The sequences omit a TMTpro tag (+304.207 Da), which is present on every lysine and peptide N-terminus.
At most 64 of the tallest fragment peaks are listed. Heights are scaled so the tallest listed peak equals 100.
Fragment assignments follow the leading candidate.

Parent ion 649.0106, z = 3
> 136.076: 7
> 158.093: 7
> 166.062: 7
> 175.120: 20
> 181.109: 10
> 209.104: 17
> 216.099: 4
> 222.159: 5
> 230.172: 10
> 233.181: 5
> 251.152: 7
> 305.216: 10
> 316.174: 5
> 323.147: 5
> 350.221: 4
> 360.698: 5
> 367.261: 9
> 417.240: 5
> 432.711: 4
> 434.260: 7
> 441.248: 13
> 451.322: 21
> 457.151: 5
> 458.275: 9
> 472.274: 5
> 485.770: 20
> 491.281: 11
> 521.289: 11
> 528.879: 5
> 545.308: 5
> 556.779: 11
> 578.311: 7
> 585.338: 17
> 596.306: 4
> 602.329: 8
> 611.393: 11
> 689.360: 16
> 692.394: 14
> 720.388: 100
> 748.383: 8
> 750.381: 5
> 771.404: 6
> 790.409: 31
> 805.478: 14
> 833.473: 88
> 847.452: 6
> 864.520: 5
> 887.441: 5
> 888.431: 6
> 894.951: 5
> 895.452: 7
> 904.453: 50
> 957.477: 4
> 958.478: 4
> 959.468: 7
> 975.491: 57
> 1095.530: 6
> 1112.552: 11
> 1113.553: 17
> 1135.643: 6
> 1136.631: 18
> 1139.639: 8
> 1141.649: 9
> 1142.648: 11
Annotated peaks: b5 (720.388); b6 (833.473); y10 (975.491); y9 (904.453); y8 (790.409); y1 (175.120); b7^2 (485.770); internal-HA (209.104); y7 (689.360); a5 (692.394); a6 (805.478); y4-17 (441.248); b8^2 (521.289); y11 (1112.552); b2 (491.281); y11^2 (556.779); whole tag (305.216); internal-HA-28 (181.109); y4 (458.275); y6 (602.329); y1-17 (158.093); b9^2 (578.311); internal-LH (251.152); y11-17 (1095.530); y5 (545.308); internal-HAN (323.147); y10-18 M+1 (958.478); y10-18 (957.477); internal-NT (216.099)
Proposed peptide: GETGALHANTSGSPSVR
Confidence: 99%
Alternatives: none
PTMs: only the fixed ones
Formula: C74[13C]7H134N24[15N]2O29
Calculated mass: 1943.9986 Da
Error: +5.9 ppm
Share of listed intensity explained: 68%
Measured neutral mass: 1944.010 Da
Order not shown by the fragments: G1-E2, T3-A5, P14-V16

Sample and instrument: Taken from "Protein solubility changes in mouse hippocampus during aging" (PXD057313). Taxon: Mus musculus. Sample conditions: run type: fraction series; material: hippocampus; fraction: 27. Proteolysis was carried out with trypsin. Peptides were fragmented with HCD and the spectra were recorded on Orbitrap Exploris 480.